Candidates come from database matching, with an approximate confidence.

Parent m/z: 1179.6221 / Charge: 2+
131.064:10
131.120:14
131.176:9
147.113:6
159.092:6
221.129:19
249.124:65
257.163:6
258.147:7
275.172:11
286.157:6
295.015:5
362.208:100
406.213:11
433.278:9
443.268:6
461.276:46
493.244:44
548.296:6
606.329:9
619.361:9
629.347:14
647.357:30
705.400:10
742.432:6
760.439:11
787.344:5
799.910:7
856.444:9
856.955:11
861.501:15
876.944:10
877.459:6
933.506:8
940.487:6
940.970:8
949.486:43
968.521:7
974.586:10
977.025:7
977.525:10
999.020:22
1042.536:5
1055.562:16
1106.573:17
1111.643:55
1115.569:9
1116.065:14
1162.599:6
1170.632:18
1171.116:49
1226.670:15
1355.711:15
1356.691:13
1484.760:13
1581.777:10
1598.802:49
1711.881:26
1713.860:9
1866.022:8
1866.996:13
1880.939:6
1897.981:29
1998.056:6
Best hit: TFLVWINEEDHLRVISMQK
Match probability: 0.99
Calculated mass: 2357.2202 Da
Precursor error: +4.0 ppm
Explained intensity: 82%
Bond coverage: 17 of 18
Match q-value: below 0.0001
Measured neutral mass: 2357.230 Da
Order taken from the database: T1-F2
Explained peaks:
131.064:10 ?
131.120:14 ?
131.176:9 ?
147.113:6 y1
159.092:6 Imm-W
221.129:19 a2
249.124:65 b2
257.163:6 y2-H2O
258.147:7 y2-NH3
275.172:11 y2
286.157:6 internal VW
295.015:5 ?
362.208:100 b3
406.213:11 y3
433.278:9 ?
443.268:6 b4-H2O
461.276:46 b4
493.244:44 y4
548.296:6 ?
606.329:9 y5
619.361:9 a5
629.347:14 b5-H2O
647.357:30 b5
705.400:10 y6
742.432:6 b6-H2O
760.439:11 b6
787.344:5 ?
799.910:7 y13++
856.444:9 y14++
856.955:11 ?
861.501:15 y7
876.944:10 ?
877.459:6 ?
933.506:8 b15++
940.487:6 y15-H2O++
940.970:8 y15-NH3++
949.486:43 y15++
968.521:7 ?
974.586:10 y8
977.025:7 b16++
977.525:10 b16++ M+1
999.020:22 y16++
1042.536:5 b17++
1055.562:16 y17++
1106.573:17 b18++
1111.643:55 y9
1115.569:9 ?
1116.065:14 ?
1162.599:6 ?
1170.632:18 ?
1171.116:49 precursor-NH3++
1226.670:15 y10
1355.711:15 y11
1356.691:13 ?
1484.760:13 y12
1581.777:10 y13-NH3
1598.802:49 y13
1711.881:26 y14
1713.860:9 ?
1866.022:8 ?
1866.996:13 ?
1880.939:6 y15-NH3
1897.981:29 y15
1998.056:6 ?

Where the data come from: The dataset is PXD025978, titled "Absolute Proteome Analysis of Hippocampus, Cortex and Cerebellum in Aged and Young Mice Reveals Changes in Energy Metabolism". The origin of the sample is Mus musculus. Experimental condition: strain: C57BL/10J; extract: SDS lysate, MED FASP LysC and trypsin digest. Cleavage enzyme: trypsin. The fragmentation method was HCD, and the measurements were made on Q Exactive HF.